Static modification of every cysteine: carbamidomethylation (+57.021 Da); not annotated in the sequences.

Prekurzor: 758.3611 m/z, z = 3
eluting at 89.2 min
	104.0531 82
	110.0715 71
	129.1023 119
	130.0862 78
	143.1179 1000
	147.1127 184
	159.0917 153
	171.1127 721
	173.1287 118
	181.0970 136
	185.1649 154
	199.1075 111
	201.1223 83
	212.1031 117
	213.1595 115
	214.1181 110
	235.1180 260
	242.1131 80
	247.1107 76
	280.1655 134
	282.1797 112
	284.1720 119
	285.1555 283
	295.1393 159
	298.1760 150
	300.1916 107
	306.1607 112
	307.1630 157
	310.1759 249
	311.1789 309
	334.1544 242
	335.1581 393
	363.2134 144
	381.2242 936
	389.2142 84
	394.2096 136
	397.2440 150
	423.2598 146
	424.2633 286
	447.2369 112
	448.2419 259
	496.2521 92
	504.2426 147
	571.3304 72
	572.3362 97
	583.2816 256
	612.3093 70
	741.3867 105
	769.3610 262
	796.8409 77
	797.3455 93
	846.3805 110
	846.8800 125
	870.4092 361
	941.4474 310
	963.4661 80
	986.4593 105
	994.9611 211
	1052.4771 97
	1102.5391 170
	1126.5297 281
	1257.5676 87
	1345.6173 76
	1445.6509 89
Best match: AVNPTVVM[Oxidation]TSMGQATWSDPHK
Match probability: 0.99
Alternative assignments: none in contention
PTMs: oxidation on M8
Mass error: -0.1 ppm
Share of listed intensity explained: 68%
Bonds covered: 15 of 20
Protein's organism: Homo sapiens
Ion assignments:
imm. M: 104.0531
imm. H: 110.0715
y1-H2O: 129.1023
y1-NH3: 130.0862
a2: 143.1179
y1: 147.1127
imm. W: 159.0917
b2: 171.1127
int(TV-CO): 173.1287
int(PT-H2O): 181.0970
int(PT): 199.1075
int(TV): 201.1223
int(NP): 212.1031
int(VN): 214.1181
int(PH): 235.1180
int(VM[Oxidation]): 247.1107
int(PTV-H2O): 280.1655
int(TVV-H2O): 282.1797
y2: 284.1720
b3: 285.1555
int(PTV): 298.1760
int(TVV): 300.1916
y3-H2O: 363.2134
y3: 381.2242
int(PTVV): 397.2440
y4: 496.2521
y5: 583.2816
y6: 769.3610
y14^2+: 796.8409
y14^2+ 13C: 797.3455
y15^2+: 846.3805
y15^2+ 13C: 846.8800
y7: 870.4092
y8: 941.4474
y18-NH3^2+: 986.4593
y18^2+: 994.9611
y9-NH3: 1052.4771
y10: 1126.5297
y11: 1257.5676
y13: 1445.6509

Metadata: Sample from Homo sapiens. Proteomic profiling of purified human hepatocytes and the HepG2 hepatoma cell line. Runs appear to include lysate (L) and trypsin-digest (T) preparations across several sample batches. Recorded for this sample: method: Q Exactive, LC-MS/MS. Fragmentation: HCD.